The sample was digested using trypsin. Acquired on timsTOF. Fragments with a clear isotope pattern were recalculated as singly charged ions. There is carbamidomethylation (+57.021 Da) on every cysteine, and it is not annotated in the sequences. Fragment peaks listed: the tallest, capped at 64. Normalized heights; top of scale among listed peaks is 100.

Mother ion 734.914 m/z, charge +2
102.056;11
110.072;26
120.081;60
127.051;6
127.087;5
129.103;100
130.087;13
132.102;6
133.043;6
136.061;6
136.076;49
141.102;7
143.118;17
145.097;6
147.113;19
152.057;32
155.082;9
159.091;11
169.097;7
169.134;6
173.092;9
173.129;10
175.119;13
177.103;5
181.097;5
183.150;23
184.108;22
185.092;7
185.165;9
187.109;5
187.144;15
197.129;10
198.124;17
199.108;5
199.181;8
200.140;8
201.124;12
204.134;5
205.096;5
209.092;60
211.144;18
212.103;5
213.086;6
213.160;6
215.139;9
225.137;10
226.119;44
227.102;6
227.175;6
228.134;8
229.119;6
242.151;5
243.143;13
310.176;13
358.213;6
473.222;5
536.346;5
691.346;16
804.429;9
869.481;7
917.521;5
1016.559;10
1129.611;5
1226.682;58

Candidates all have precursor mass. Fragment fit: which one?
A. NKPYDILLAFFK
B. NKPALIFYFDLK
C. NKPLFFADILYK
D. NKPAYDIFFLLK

C. How many b and y ions does each candidate match? 4 for A, 4 for B, 8 for C and 4 for D.

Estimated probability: 99%
Annotated peaks: Imm-F (120.081), y1-18 (129.103), y1-17 (130.087), Imm-Y (136.076), y1 (147.113), b2-18 (225.137), b2-17 (226.119), b2 (243.143), y2 (310.176), internal-PLF (358.213), y4 (536.346), internal-PLFFAD (691.346), y7 (869.481), y8 (1016.559), y9 (1129.611), y10 (1226.682)